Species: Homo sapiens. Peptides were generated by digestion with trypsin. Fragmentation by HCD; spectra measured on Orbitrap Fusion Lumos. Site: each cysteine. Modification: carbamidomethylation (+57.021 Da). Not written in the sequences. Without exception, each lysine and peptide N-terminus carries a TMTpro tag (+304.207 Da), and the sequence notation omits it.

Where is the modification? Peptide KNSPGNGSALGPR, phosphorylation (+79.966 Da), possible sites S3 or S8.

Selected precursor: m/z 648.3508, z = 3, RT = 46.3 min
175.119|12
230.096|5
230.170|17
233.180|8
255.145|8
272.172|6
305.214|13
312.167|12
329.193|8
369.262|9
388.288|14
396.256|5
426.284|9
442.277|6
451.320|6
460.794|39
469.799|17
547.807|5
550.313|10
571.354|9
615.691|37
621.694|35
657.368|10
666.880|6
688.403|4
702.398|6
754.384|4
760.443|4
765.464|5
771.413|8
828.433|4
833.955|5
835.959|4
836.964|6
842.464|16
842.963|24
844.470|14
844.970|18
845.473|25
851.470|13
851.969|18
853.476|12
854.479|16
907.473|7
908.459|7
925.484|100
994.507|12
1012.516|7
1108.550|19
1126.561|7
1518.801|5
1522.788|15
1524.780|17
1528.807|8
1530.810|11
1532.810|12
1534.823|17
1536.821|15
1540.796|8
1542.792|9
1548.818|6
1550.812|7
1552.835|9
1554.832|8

S3 accounts for y7 at 657.368, y8 at 771.413 and y10 at 925.484, which S8 cannot do. The site is S3: KNS[Phospho]PGNGSALGPR.

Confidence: 99%
Peak annotations: y1 at 175.12; y2 at 272.17; y3 at 329.19; y4 at 442.28; y7 at 657.37; y8 at 771.41; y9 at 828.43; y10 at 925.48; b1++ at 369.26; b2++ at 426.28; y2-NH3 at 255.15; y3-NH3 at 312.17; y8-NH3 at 754.38; y10-H2O at 907.47; y10-NH3 at 908.46; y11-H3PO4 at 994.51; y12-H3PO4 at 1108.55; b3-H3PO4++ at 460.79; b8-H3PO4++ at 666.88; b9-H3PO4++ at 702.40; precursor-H3PO4+++ at 615.69; intact tag at 305.21